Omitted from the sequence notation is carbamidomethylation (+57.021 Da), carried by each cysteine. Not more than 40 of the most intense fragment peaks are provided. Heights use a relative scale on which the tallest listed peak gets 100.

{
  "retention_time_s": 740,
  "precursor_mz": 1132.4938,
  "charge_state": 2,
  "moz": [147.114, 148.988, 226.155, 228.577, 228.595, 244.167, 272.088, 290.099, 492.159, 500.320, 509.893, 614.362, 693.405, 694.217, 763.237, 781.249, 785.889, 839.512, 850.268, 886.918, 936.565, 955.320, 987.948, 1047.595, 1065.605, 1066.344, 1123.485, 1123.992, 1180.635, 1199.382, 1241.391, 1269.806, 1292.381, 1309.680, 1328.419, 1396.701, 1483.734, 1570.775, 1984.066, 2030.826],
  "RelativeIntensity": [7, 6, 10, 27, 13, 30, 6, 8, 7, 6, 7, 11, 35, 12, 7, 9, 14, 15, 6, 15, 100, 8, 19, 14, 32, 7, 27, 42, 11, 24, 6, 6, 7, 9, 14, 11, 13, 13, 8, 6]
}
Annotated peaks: {"147.114": "y1 +K", "244.167": "y2 +P", "500.320": "y4 +QK", "614.362": "y5 +N", "839.512": "y7 +PK", "936.565": "y8 +P", "1065.605": "y9 +E", "1180.635": "y10 +D", "1309.680": "y11 +E", "1396.701": "y12 +S", "1483.734": "y13 +S", "1570.775": "y14 +S", "785.889": "y14++", "886.918": "y16++ +SD", "987.948": "y18++ +SD", "290.099": "b3 +SSD", "492.159": "b5 +SD", "694.217": "b7 +SD", "781.249": "b8 +S", "955.320": "b10 +SS", "1199.382": "b12 +ED", "1328.419": "b13 +E", "226.155": "y2-H2O", "1047.595": "y9-H2O", "272.088": "b3-H2O", "763.237": "b8-H2O", "850.268": "b9-H2O", "1066.344": "b11-H2O", "1123.485": "prec-H2O++", "1123.992": "prec-NH3++", "693.405": "int. PPKNQK"}
Ranked matches:
1) SSDSDSDSSSEDEPPKNQKPK: 99%
PTMs: none
Elemental formula: C89H142N26O43
Share of listed intensity explained: 86%
Protein: Nucleolar and coiled-body phosphoprotein 1 (NOLC1, Q14978)
Organism: Homo sapiens
Neutral mass: 2262.973 Da
Stretches of unproven order: S1-D3, S4-D5, S6-D7, P15-K16, Q18-K19

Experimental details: Organism: Homo sapiens. Recorded for this sample: material: stress granule immunoprecipitate; genotype: FUS wild type; treatment: anti-GFP pull-down (GFP-G3BP1); stress: sodium arsenite 0.5 mM. Proteins were subjected to digestion with trypsin. Which instrument and fragmentation? Orbitrap Exploris 480 and HCD.